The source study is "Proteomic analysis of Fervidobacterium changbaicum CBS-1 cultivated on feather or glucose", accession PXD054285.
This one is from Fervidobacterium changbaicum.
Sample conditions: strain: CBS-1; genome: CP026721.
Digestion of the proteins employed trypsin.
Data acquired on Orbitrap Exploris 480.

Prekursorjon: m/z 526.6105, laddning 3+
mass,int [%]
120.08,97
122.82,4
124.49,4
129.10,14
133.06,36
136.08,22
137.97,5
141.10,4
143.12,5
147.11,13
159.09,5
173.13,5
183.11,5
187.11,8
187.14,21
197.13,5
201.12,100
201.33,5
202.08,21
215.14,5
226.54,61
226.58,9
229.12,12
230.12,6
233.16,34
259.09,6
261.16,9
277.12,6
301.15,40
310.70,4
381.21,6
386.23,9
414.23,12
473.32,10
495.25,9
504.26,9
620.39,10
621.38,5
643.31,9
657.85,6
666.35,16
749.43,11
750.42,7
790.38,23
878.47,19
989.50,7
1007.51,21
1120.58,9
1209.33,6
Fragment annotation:
y1 +K	147.11
y4 +GRL	473.32
y5 +F	620.39
y5^2	310.70
y6 +E	749.43
y7 +E	878.47
y8 +E	1007.51
y8^2	504.26
y9 +I	1120.58
b2 +DL	229.12
y1-H2O	129.10
y8-H2O	989.50
y8-H2O^2	495.25
y11-H2O^2	666.35
a2	201.12
TI-CO internal	187.14
TI-H2O internal	197.13
TI internal	215.14
QT internal	230.12
EF internal	277.12
immonium F	120.08
Possible sequences:
1) DLQTIEEEFGRLK (99%)
Calculated monoisotopic mass: 1576.8097 Da
Precursor error: -0.0 ppm
Intensity explained: 52%
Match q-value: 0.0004
From protein: Ornithine carbamoyltransferase (argF, A0ABX5QQI8)
Location: 142-154
Taxon: Fervidobacterium changbaicum
Order taken from the database: D1-L2, Q3-T4, G10-L12